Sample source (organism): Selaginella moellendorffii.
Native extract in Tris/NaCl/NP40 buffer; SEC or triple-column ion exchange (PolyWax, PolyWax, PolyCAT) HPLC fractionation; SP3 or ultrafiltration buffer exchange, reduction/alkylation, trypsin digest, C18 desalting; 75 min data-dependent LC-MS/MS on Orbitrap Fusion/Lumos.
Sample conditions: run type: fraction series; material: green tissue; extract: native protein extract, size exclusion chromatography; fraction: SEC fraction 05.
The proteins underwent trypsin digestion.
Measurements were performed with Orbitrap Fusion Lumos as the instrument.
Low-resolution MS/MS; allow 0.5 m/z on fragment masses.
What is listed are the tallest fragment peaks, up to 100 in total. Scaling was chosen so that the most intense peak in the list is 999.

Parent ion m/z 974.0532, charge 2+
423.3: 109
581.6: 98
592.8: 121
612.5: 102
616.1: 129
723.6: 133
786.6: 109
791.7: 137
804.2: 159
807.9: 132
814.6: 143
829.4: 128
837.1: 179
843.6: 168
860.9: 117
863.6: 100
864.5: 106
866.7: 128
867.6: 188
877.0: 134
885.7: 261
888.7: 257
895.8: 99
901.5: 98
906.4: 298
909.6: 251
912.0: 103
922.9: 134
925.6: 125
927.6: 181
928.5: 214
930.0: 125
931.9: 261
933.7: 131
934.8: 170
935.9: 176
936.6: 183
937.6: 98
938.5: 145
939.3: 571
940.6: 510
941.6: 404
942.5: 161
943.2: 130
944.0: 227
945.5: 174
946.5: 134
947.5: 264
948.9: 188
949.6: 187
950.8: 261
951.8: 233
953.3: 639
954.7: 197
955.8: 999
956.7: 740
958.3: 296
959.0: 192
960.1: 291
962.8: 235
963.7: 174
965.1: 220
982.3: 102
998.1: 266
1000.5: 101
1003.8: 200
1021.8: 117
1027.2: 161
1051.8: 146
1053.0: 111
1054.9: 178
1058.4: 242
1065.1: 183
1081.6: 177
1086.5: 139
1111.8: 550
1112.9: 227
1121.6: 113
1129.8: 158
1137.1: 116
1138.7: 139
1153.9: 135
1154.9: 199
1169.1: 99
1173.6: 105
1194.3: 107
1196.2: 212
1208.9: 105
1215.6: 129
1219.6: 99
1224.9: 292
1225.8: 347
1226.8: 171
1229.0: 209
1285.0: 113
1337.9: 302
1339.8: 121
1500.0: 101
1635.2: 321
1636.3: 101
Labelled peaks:
y8	866.7
y10	1054.9
y11	1111.8
y12	1224.9
y13	1337.9
y16	1635.2
b7	723.6
y7-H2O	791.7
y11 isotope	1112.9
y16 isotope	1636.3
Top hit: ALKPTVLIGTSGQGQTFTK (98%)
Mods: none | Formula: C87H147N23O27 | Calculated monoisotopic mass: 1946.0837 Da | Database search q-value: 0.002 | Neutral mass: 1946.092 Da